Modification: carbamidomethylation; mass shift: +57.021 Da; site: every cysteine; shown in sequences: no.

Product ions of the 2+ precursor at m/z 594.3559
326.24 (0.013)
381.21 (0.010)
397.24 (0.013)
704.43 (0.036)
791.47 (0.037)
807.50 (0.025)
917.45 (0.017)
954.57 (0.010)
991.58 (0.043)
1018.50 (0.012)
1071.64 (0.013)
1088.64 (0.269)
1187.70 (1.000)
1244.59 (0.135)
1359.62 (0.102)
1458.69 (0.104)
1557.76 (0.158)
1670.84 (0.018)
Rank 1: VPK(lac)SPIIFSK 90%
Modifications: lactylation on K3 | Calculated monoisotopic mass: 1186.6962 Da | Error: +0.9 ppm | Matched intensity: 72% | Backbone bonds with an ion: 6 of 9 | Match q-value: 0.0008 | Protein: Oxaloacetate tautomerase Fahd2a, mitochondrial (Fahd2a, Q3TC72) | Position in protein: 126-135 | Observed mass: 1186.697 Da | Residues the ladder does not order: P5-I7, S9-K10
Annotated peaks: 1187.70 parent, 1088.64 y9, 991.58 y8, 791.47 y7, 704.43 y6, 807.50 b7, 397.24 b3, 954.57 b8, 381.21 y3

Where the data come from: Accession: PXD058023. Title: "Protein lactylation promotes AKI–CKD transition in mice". Material from Mus musculus was analysed. Conditions of this sample: material: kidney. The digesting enzyme was trypsin. For these measurements the instrument was timsTOF Pro. The peak lists were processed by MaxQuant, which moves fragments of known charge to their 1+ m/z.